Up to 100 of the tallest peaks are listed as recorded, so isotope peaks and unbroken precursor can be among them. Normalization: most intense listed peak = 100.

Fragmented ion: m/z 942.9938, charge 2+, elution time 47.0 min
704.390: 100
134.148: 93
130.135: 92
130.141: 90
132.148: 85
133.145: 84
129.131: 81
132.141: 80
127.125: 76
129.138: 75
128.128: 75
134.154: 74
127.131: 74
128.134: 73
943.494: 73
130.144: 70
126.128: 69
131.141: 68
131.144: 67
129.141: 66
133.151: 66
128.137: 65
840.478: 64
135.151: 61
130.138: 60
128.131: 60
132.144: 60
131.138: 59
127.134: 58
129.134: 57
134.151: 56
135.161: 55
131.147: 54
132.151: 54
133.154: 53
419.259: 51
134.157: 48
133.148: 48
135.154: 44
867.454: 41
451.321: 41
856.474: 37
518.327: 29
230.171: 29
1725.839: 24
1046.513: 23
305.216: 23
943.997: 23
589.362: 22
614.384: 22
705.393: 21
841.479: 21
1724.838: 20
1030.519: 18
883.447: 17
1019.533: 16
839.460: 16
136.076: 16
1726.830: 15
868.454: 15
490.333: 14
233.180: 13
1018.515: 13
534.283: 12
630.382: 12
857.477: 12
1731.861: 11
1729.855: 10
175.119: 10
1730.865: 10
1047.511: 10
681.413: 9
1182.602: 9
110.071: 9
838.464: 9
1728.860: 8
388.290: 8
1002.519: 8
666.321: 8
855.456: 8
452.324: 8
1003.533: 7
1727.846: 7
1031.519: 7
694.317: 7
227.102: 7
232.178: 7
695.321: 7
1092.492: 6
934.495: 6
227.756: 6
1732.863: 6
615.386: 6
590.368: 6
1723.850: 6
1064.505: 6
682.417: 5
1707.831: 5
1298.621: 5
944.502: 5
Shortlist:
1. [TMTpro]-NDC[Carbamidomethyl]PNWITEK[TMTpro]: 99%
Monoisotopic mass: 1883.9697 Da | Backbone bonds with an ion: 5 of 9 | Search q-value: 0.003 | Source protein: Protein SCAF11 (SCAF11, Q99590) | Residues: 1018-1027 | Protein's organism: Homo sapiens | Residues whose order the peaks leave open: P4-I7, T8-E9
Matched peaks: 126.128: reporter ion, 127.125: reporter ion, 127.131: reporter ion, 127.134: reporter ion, 128.128: reporter ion, 128.131: reporter ion, 128.134: reporter ion, 128.137: reporter ion, 129.131: reporter ion, 129.134: reporter ion, 129.138: reporter ion, 129.141: reporter ion, 130.135: reporter ion, 130.138: reporter ion, 130.141: reporter ion, 130.144: reporter ion, 131.138: reporter ion, 131.141: reporter ion, 131.144: reporter ion, 131.147: reporter ion, 132.141: reporter ion, 132.144: reporter ion, 132.148: reporter ion, 132.151: reporter ion, 133.145: reporter ion, 133.148: reporter ion, 133.151: reporter ion, 133.154: reporter ion, 134.148: reporter ion, 134.151: reporter ion, 134.154: reporter ion, 134.157: reporter ion, 135.151: reporter ion, 135.154: reporter ion, 135.161: reporter ion, 305.216: intact tag, 419.259: b1, 451.321: y1, 452.324: y1 iso1, 534.283: b2, 666.321: a3, 681.413: y3, 682.417: y3 iso1, 694.317: b3, 934.495: p-NH3++

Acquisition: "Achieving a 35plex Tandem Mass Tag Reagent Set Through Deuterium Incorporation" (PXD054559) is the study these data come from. Source species: Homo sapiens. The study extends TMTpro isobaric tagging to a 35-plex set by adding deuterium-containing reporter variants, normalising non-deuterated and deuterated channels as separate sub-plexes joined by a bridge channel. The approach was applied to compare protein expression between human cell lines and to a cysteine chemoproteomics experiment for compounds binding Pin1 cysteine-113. Sample conditions: material: cells. Cleaved with trypsin. How were the ions fragmented? By HCD.